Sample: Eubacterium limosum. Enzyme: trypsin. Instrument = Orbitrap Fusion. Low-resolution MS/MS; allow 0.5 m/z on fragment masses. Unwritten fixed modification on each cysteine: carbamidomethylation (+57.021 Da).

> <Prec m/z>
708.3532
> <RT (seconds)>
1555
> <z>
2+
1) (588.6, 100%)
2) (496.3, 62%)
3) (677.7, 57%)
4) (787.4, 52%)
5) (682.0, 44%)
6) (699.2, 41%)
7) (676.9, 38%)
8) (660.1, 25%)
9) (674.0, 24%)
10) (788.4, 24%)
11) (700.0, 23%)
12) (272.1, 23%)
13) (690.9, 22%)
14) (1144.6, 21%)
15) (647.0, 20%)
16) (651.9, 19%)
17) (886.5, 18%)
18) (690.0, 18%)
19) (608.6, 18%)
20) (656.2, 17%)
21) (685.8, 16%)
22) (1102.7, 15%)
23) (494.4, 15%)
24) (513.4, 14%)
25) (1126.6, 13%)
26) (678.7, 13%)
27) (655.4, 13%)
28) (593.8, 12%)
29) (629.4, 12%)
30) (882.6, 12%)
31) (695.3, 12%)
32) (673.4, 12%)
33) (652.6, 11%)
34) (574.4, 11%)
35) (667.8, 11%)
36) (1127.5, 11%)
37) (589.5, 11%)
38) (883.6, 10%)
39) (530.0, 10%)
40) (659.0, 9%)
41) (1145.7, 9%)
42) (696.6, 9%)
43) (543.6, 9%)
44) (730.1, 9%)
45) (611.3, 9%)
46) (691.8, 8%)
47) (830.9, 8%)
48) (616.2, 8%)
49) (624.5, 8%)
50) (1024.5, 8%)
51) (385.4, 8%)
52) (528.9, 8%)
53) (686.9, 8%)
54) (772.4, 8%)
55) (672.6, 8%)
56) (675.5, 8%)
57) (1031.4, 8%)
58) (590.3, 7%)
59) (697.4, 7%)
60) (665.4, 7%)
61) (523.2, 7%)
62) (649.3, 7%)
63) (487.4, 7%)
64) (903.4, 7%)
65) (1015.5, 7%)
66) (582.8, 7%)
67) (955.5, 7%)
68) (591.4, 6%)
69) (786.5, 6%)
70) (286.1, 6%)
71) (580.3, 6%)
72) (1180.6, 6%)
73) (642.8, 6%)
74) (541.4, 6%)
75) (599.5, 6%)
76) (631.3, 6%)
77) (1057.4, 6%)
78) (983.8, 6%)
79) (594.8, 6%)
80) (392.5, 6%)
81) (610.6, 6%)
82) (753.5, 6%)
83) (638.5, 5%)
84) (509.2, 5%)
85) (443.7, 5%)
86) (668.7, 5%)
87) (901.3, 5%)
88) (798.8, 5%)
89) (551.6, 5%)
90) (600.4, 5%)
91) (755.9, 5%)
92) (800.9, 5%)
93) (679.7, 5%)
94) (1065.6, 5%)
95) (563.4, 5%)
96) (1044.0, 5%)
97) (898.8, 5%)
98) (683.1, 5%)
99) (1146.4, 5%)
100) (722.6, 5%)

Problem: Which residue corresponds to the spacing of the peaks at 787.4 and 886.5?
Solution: A gap of 99.1 fits valine (V), residue mass 99.1.

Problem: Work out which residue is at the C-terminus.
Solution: Arginine, written R.

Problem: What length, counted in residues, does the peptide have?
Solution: 12 residues.

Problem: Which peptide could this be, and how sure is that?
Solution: EALSEVNCQLPR, probability 99%

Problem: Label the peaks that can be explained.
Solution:
| m/z | ion |
|---|---|
| 496.3 | y4-NH3+ |
| 787.4 | y6+ |
| 699.2 | parent-H2O++ |
| 788.4 | y6+ M+1 |
| 272.1 | y2+ |
| 1144.6 | b10+ |
| 886.5 | y7+ |
| 608.6 | y10++ |
| 1102.7 | y9+ |
| 513.4 | y4+ |
| 1126.6 | b10-H2O+ |
| 655.4 | y5-H2O+ |
| 629.4 | b6+ |
| 673.4 | y5+ |
| 1127.5 | b10-H2O+ M+1 |
| 1145.7 | b10+ M+1 |
| 611.3 | b6-H2O+ |
| 385.4 | y3+ |
| 1031.4 | b9+ |
| 903.4 | b8+ |
| 1015.5 | y8+ |
| 286.1 | a3+ |

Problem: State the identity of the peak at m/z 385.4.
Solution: The ion y3+ accounts for m/z 385.4: the last 3 residues (LPR), charge 1+.